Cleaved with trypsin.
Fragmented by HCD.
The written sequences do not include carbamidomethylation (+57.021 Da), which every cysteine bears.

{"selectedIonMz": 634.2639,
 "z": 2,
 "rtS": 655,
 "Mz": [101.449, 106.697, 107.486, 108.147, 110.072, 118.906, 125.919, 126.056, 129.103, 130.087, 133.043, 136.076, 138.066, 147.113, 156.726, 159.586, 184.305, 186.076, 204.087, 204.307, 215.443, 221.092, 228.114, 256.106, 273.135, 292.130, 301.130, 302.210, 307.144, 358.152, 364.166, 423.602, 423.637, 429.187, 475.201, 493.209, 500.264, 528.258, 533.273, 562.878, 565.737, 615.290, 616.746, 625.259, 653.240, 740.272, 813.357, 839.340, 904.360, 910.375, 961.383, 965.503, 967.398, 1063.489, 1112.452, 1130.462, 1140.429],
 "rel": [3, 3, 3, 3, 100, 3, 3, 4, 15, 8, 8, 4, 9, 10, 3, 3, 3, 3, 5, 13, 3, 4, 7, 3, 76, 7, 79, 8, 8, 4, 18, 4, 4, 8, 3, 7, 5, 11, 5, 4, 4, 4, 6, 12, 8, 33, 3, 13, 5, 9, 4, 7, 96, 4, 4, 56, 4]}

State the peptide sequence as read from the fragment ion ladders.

Neutral precursor mass: 1266.513 Da, from m/z 634.2639 at charge 2+.

y series, reading in from the C-terminus, initial value water plus a proton (19.018):
y1 147.113: +128.095 = K
y2 307.144: +160.031 = C(+57.02)
y3 364.166: +57.022 = G
y4 493.209: +129.043 = E
y5 653.240: +160.031 = C(+57.02)
y6 740.272: +87.032 = S
y7 839.340: +99.068 = V
y8 910.375: +71.035 = A
y9 967.398: +57.023 = G
y10 1130.462: +163.064 = Y
The whole peptide (MH+) lies 137.06 above the last y ion, matching H

Series: b; read from: N-terminus; start: a proton (1.007):
b2 301.130: +300.123 = maybe H + Y, or N + W; order not shown
b3 358.152: +57.022 = G
b4 429.187: +71.035 = A
b5 528.258: +99.071 = V
b6 615.290: +87.032 = S
b8 904.360: +289.070 = maybe C(+57.02) + E; order not shown
b9 961.383: +57.023 = G
From the last b ion up to MH+ less water: 288.13 = maybe C(+57.02) + K; order not shown

HYGAVSCEGCK, calculated mass 1266.512 Da, is the peptide that was matched.

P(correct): 0.99
Peak assignments:
110.07  imm H
129.10  y1-H2O
130.09  y1-NH3
133.04  imm C(cam)
136.08  imm Y
147.11  y1
221.09  internal YG
273.14  a2
292.13  internal YGA
301.13  b2
307.14  y2
358.15  b3
364.17  y3
429.19  b4
475.20  y4-H2O
493.21  y4
500.26  a5
528.26  b5
565.74  y10^2
615.29  b6
625.26  prec-H2O^2
653.24  y5
740.27  y6
839.34  y7
904.36  b8
910.38  y8
961.38  b9
967.40  y9
1112.45  y10-H2O
1130.46  y10